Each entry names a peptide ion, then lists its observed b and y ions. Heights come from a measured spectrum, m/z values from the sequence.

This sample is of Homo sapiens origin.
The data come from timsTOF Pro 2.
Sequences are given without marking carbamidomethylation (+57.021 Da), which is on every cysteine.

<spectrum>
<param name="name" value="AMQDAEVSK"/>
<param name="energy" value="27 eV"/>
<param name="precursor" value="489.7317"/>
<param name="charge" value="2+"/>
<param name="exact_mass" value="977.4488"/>
<masses>203.08 234.14 331.14 333.21 446.17 462.26 517.21 533.29 646.25 648.32 745.32 776.38 832.35 907.42</masses>
<heights>2 6 1 4 4 4 4 13 1 41 2 100 1 4</heights>
<ion>"b2" "y2" "b3" "y3" "b4" "y4" "b5" "y5" "b6" "y6" "b7" "y7" "b8" "y8"</ion>
</spectrum>

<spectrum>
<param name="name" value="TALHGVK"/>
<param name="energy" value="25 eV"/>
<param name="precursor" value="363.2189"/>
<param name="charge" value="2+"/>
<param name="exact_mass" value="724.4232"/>
<masses>303.20 423.24 440.26 480.26 553.35 579.32 624.38</masses>
<heights>43 31 46 27 100 27 63</heights>
<ion>"y3" "b4" "y4" "b5" "y5" "b6" "y6"</ion>
</spectrum>

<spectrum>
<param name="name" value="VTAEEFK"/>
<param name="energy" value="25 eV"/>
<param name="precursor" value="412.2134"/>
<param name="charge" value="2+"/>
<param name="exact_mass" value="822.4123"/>
<masses>201.12 272.16 294.18 423.22 552.27 623.30 724.35</masses>
<heights>35 24 35 18 16 100 91</heights>
<ion>"b2" "b3" "y2" "y3" "y4" "y5" "y6"</ion>
</spectrum>

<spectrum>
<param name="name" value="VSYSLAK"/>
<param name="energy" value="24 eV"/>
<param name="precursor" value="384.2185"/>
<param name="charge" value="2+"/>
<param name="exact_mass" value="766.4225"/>
<masses>218.15 331.23 418.27 581.33 621.32 668.36</masses>
<heights>3 24 22 64 18 100</heights>
<ion>"y2" "y3" "y4" "y5" "b6" "y6"</ion>
</spectrum>

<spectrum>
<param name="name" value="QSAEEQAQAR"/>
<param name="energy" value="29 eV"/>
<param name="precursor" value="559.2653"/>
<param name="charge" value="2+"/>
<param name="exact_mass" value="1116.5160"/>
<masses>246.16 287.14 374.21 445.25 545.22 573.31 673.28 702.35 831.40 872.37 902.43 989.46</masses>
<heights>49 15 35 42 11 64 15 100 66 36 39 4</heights>
<ion>"y2" "b3" "y3" "y4" "b5" "y5" "b6" "y6" "y7" "b8" "y8" "y9"</ion>
</spectrum>

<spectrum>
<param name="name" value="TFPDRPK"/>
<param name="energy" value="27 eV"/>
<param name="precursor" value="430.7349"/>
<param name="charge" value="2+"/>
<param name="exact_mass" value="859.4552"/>
<masses>249.12 400.27 515.29 612.35 714.36 759.41</masses>
<heights>24 33 11 100 14 20</heights>
<ion>"b2" "y3" "y4" "y5" "b6" "y6"</ion>
</spectrum>

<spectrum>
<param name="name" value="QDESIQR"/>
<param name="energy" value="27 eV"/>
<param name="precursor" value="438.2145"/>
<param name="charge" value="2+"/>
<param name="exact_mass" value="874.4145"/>
<masses>244.09 373.14 460.17 503.29 573.25 632.34 701.31 747.36</masses>
<heights>3 3 3 100 1 94 4 60</heights>
<ion>"b2" "b3" "b4" "y4" "b5" "y5" "b6" "y6"</ion>
</spectrum>

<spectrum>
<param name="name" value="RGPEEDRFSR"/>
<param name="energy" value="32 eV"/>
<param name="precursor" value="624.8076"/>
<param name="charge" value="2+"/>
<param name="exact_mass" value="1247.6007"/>
<masses>565.32 569.27 680.35 684.29 809.39 1074.50 1092.51</masses>
<heights>37 86 79 100 47 35 21</heights>
<ion>"y4" "b5" "y5" "b6" "y6" "b9" "y9"</ion>
</spectrum>

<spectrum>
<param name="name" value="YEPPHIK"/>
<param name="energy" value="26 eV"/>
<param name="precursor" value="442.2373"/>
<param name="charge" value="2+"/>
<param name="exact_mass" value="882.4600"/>
<masses>293.11 397.26 494.31 591.36 624.28 720.40</masses>
<heights>29 23 33 100 14 20</heights>
<ion>"b2" "y3" "y4" "y5" "b5" "y6"</ion>
</spectrum>

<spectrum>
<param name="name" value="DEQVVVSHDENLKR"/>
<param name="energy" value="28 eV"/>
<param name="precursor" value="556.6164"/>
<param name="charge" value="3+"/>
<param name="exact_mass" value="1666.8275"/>
<masses>245.08 373.14 387.71 456.24 472.20 499.75 530.34 549.29 571.27 598.82 648.36 659.38 712.39 774.41 776.91 894.43 911.47 998.50 1009.46 1097.57 1138.50</masses>
<heights>14 33 17 22 15 47 18 100 24 100 99 6 34 20 17 10 3 18 7 13 4</heights>
<ion>"b2" "b3" "y6²⁺" "y7²⁺" "b4" "y8²⁺" "y4" "y9²⁺" "b5" "y10²⁺" "y11²⁺" "y5" "y12²⁺" "y6" "y13²⁺" "b8" "y7" "y8" "b9" "y9" "b10"</ion>
</spectrum>